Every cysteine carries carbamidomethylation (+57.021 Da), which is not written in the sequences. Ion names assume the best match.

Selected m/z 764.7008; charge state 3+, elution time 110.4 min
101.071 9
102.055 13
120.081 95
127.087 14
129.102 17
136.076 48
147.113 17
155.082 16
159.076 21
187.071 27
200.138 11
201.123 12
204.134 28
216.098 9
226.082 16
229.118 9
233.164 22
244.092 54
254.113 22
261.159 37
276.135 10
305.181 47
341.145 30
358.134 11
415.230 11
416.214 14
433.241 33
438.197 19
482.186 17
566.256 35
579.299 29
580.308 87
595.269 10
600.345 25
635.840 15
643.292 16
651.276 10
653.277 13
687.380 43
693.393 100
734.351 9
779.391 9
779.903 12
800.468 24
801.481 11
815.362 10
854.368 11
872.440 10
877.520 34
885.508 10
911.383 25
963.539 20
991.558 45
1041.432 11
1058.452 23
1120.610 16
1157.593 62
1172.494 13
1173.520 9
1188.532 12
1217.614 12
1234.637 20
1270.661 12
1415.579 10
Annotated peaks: 101.071 -> immonium Q, 102.055 -> immonium E, 120.081 -> immonium F, 127.087 -> GP-CO internal, 129.102 -> y1-H2O, 147.113 -> y1, 155.082 -> GP internal, 159.076 -> a2, 187.071 -> b2, 204.134 -> y2, 216.098 -> a3, 226.082 -> b3-H2O, 233.164 -> LF-CO internal, 244.092 -> b3, 261.159 -> LF internal, 276.135 -> FQ internal, 305.181 -> y3, 341.145 -> b4, 358.134 -> NEN internal, 415.230 -> y4-H2O, 416.214 -> y4-NH3, 433.241 -> y4, 438.197 -> b5, 566.256 -> b7, 580.308 -> y5, 693.393 -> y6, 854.368 -> b10, 877.520 -> y8, 911.383 -> b11, 991.558 -> y9, 1041.432 -> b12-NH3, 1058.452 -> b12, 1172.494 -> b13, 1217.614 -> y11-NH3, 1234.637 -> y11, 1415.579 -> b15
Best match: DAGPPGASSNGFNENLALFQTGK, 99%
Elemental formula: C99H150N28O35
Calculated mass: 2291.0818 Da
Precursor mass error: -0.6 ppm
Explained intensity: 66%
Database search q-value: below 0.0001
Measured neutral mass: 2291.081 Da

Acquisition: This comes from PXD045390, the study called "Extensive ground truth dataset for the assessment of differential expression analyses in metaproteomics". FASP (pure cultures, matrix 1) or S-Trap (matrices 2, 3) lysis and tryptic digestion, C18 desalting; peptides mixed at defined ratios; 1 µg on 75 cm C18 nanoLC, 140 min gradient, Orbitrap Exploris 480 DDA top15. Enzyme: trypsin. Spectra from Orbitrap Exploris 480, fragmentation method HCD.